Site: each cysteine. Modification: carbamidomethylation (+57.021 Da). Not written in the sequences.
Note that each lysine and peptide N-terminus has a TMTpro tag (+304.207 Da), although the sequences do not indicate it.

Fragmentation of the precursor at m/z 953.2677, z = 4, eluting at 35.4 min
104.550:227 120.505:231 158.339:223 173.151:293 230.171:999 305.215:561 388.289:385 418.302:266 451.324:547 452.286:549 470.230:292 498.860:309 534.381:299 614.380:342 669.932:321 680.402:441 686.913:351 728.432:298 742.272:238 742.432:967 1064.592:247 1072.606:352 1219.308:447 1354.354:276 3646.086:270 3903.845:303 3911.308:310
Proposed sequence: FIDKDQQPSGSEGEDDDAEAALKK [strong]
Formula: C140[13C]28H269N33[15N]8O57; Calculated mass: 3809.0113 Da; Precursor mass error: +8.0 ppm; Cleavages seen: 8 of 23; From protein: THUMP domain-containing protein 1 (Thumpd1, Q99J36); Position in protein: 78-101; Species: Mus musculus; Observed mass: 3809.042 Da; Order taken from the database: I2-D3, K4-D5, P8-D17, A18-A20, L22-K23
Peak assignments: y1 at 451.32; y3++ at 498.86; y4++ at 534.38; y7++ at 669.93; b1 at 452.29; b3 at 680.40; b5++ at 614.38; b7++ at 742.43; cleaved tag at 305.22

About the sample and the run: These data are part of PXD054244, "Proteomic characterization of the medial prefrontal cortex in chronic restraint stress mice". The specimen is from Mus musculus. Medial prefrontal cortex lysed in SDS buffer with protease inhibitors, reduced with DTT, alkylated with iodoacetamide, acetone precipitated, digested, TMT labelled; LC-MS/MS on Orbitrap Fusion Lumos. Recorded for this sample: material: medial prefrontal cortex. Digestion was done with trypsin. Data acquired on Orbitrap Fusion Lumos.